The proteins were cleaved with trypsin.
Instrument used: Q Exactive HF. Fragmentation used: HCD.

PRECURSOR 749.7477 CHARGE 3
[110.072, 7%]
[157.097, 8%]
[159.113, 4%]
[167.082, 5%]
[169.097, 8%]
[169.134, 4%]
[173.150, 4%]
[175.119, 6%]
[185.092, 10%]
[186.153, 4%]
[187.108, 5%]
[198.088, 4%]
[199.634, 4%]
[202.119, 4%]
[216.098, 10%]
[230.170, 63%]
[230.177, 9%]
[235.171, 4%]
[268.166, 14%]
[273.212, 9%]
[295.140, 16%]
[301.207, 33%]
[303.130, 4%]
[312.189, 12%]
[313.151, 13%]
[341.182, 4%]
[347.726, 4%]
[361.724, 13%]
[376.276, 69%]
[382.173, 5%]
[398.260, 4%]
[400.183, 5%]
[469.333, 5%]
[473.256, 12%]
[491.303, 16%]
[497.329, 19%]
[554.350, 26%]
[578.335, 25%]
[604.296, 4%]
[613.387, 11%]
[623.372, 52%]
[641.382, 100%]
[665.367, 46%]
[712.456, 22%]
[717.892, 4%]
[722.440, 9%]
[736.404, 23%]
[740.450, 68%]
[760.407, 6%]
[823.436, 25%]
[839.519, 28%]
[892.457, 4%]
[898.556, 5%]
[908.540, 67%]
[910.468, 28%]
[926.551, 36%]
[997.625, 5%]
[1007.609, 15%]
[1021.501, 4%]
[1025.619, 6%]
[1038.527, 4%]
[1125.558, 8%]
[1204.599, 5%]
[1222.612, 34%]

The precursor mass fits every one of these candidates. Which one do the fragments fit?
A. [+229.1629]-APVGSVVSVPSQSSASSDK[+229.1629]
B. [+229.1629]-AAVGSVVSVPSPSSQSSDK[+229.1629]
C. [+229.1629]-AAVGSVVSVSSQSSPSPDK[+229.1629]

Chosen: A ([+229.1629]-APVGSVVSVPSQSSASSDK[+229.1629]). Matches (b and y ions) = 19 for A, 5 for B and 3 for C.

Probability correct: 99%
Fragment assignments: 376.276 is y(1); 491.303 is y(2); 578.335 is y(3); 665.367 is y(4); 736.404 is y(5); 823.436 is y(6); 910.468 is y(7); 1038.527 is y(8); 1125.558 is y(9); 1222.612 is y(10); 301.207 is b(1); 398.260 is b(2); 497.329 is b(3); 554.350 is b(4); 641.382 is b(5); 740.450 is b(6); 839.519 is b(7); 926.551 is b(8); 1025.619 is b(9); 892.457 is y(7)-H2O; 1021.501 is y(8)-NH3; 1204.599 is y(10)-H2O; 623.372 is b(5)-H2O; 722.440 is b(6)-H2O; 908.540 is b(8)-H2O; 1007.609 is b(9)-H2O; 273.212 is a(1); 469.333 is a(3); 613.387 is a(5); 712.456 is a(6); 898.556 is a(8); 997.625 is a(9); 157.097 is internal VG; 159.113 is internal SV-CO; 167.082 is internal PS-H2O; 169.097 is internal SV-H2O; 185.092 is internal PS; 187.108 is internal SV; 198.088 is internal SQ-H2O; 216.098 is internal SQ; 295.140 is internal PSQ-H2O; 303.130 is internal SQS; 313.151 is internal PSQ; 341.182 is internal PVGS; 400.183 is internal PSQS; 230.170 is whole tag